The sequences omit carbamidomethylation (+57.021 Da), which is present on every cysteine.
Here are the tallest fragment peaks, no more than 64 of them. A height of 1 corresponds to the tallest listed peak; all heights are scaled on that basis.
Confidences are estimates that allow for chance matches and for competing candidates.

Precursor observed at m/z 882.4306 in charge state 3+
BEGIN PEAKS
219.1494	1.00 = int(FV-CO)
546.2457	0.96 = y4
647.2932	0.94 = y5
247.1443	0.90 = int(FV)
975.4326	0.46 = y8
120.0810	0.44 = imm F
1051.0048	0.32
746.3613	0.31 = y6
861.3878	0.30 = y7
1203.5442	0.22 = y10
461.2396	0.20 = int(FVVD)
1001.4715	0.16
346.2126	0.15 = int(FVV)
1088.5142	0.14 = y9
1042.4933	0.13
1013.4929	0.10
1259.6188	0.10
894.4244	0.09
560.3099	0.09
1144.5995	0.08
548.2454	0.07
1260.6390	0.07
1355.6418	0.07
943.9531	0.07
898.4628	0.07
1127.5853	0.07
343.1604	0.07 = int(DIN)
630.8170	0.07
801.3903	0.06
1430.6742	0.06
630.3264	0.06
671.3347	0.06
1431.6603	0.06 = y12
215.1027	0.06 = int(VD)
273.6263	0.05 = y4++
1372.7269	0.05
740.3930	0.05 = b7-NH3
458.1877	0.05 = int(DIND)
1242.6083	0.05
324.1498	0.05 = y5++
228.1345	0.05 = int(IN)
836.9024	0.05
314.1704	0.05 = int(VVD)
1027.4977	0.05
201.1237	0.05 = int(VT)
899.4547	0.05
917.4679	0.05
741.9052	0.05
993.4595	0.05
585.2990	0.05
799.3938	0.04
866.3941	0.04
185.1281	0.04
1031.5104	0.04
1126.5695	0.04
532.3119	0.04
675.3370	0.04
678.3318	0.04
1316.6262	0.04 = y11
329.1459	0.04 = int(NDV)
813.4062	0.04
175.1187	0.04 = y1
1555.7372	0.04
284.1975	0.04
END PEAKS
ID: PEGKFVVDVDKN(deam)IDINDVTPNCR
Confidence in the match: medium
Could also be: PEGKFVVDVDKNIDINDVTPNCR as its M+1 isotope, very low
The extra dalton could be deamidation or an isotope peak.
Protein match: 26S proteasome regulatory subunit 8 (PSMC5, P62195)

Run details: This sample is of Homo sapiens origin. Experimental condition: strain: Jurkat; extract: K-GG peptide immunoprecipitation; method: SILAC triple labelling (light/medium/heavy), basic reversed-phase fractionation; fraction: basic reversed-phase fraction 5. Ions fragmented via HCD.